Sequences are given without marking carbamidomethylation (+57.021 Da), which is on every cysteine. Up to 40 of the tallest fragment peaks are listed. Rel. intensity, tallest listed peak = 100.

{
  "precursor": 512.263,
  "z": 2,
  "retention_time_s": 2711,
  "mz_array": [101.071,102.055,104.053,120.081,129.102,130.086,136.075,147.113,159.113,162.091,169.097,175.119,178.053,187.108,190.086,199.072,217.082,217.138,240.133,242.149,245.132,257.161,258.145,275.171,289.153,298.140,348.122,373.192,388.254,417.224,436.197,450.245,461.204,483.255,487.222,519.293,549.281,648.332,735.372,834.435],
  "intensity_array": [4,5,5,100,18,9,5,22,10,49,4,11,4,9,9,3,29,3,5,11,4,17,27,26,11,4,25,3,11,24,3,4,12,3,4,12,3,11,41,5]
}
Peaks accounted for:
- 147.113: y1 +K
- 275.171: y2 +Q
- 388.254: y3 +L
- 519.293: y4 +M
- 648.332: y5 +E
- 735.372: y6 +S
- 834.435: y7 +V
- 190.086: b1 +[Acetyl]-F
- 289.153: b2 +V
- 129.102: y1-H2O
- 130.086: y1-NH3
- 257.161: y2-H2O
- 258.145: y2-NH3
- 487.222: b4-H2O
- 162.091: a1
- 159.113: VS-CO internal
- 169.097: VS-H2O internal
- 187.108: VS internal
- 199.072: SE-H2O internal
- 217.082: SE internal
- 217.138: ML-CO internal
- 242.149: LQ internal
- 245.132: ML internal
- 348.122: SEM internal
- 373.192: MLQ internal
- 461.204: SEML internal
- 101.071: Q immonium
- 102.055: E immonium
- 104.053: M immonium
- 120.081: F immonium
Call: [Acetyl]-FVSEMLQK
Probability correct: 0.99
Other possibilities: nothing close
Formula: C46H74N10O14S | Matched intensity: 88% | Species: Homo sapiens

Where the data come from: The sample is from Homo sapiens. Sample details: run type: fraction series; material: post-mortem brain tissue; clinical group: dementia; fraction: ERLIC fraction 05. Cleaved with trypsin. Fragmented by HCD.